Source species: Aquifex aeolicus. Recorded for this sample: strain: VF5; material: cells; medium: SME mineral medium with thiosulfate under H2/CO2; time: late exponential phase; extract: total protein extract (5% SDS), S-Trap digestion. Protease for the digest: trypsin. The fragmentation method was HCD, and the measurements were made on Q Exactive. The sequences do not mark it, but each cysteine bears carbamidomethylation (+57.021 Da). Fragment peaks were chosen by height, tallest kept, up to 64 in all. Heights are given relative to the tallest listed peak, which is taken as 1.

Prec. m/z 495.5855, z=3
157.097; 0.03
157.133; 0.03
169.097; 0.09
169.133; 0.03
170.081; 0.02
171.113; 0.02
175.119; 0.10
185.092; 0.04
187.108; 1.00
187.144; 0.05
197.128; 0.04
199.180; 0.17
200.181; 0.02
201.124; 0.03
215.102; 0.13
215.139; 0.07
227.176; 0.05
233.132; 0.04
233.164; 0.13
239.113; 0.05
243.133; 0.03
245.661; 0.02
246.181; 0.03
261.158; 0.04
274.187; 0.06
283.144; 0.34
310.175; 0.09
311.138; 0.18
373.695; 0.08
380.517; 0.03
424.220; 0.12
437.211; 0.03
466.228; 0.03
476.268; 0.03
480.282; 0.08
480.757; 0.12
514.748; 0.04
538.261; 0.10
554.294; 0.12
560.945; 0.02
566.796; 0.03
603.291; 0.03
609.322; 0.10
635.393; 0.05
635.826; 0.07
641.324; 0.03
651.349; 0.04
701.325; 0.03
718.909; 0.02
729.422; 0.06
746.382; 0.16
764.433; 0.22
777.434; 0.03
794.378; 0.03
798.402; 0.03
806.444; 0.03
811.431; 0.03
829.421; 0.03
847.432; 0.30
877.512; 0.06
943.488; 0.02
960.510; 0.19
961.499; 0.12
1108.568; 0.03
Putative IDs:
1. DVYFITHEGIYK, 0.99
Formula: C71H101N15O20
Theoretical neutral mass: 1483.7347 Da
Bond coverage: 8 of 11
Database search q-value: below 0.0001
Protein match: Uncharacterized protein aq_545 (aq_545, O66822)
Taxon: Aquifex aeolicus
Observed mass: 1483.735 Da
Residues the ladder does not order: D1-V2, G9-I10, Y11-K12
Fragment ions:
y2 310.18
y4 480.28
y5 609.32
y6 746.38
y6^2 373.70
y7 847.43
y7^2 424.22
y8 960.51
y8^2 480.76
y9^2 554.29
y10^2 635.83
b2 215.10
y7-H2O 829.42
y8-NH3 943.49
a2 187.11
internal GI 171.11
internal IT-CO 187.14
internal IT-H2O 197.13
internal IT 215.14
internal FI-CO 233.16
internal TH 239.11
internal FI 261.16
internal YF-CO 283.14
internal YF 311.14
internal HEGI 437.21